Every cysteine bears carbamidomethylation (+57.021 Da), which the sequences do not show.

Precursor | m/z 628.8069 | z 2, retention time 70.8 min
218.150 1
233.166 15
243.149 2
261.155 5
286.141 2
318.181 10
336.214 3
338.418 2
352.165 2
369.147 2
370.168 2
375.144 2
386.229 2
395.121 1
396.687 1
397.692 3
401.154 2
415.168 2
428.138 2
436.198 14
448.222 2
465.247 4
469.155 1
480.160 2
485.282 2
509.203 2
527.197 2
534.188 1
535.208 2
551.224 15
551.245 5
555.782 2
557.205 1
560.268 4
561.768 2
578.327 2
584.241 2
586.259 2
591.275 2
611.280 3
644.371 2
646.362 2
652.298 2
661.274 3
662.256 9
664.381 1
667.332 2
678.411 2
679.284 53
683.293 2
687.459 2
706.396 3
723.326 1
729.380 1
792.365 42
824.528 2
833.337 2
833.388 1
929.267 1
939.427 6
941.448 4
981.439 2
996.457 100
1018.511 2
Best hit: FIGFLQDCTR
How sure: almost certain, 99%
Formula: C56H85N15O16S | Monoisotopic mass: 1255.6019 Da | Precursor error: -2.1 ppm | Explained intensity: 76% | Bond coverage: 7 of 9 | Protein match: ABC1 family protein C10F6.14c (SPAC10F6.14c, O42653) | Location: 447-456 | Organism: Schizosaccharomyces pombe | Observed mass: 1255.599 Da | Stretches of unproven order: F1-I2, T9-R10
Peak assignments:
* 233.166 = a2
* 243.149 = b2-H2O
* 261.155 = b2
* 318.181 = b3
* 396.687 = y6++
* 436.198 = y3
* 465.247 = b4
* 534.188 = y4-NH3
* 551.224 = y4
* 578.327 = b5
* 661.274 = y5-H2O
* 662.256 = y5-NH3
* 679.284 = y5
* 706.396 = b6
* 792.365 = y6
* 939.427 = y7
* 981.439 = b8
* 996.457 = y8

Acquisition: The sample is from Schizosaccharomyces pombe 927. The study identifies translational activators (Cbp7, Cbp8) and partners controlling Cytb and Cox1 synthesis in fission yeast mitochondria. cMyc-tagged Cbp7, Mrh5 and Ppr4 were immunoprecipitated from mitochondrial extracts, with an untagged wild type as control, and co-purifying proteins were identified by LC-MS/MS. Conditions of this sample: material: mitochondria; extract: anti-cMyc immunoprecipitate. Proteins were subjected to digestion with trypsin. Source instrument: timsTOF Pro.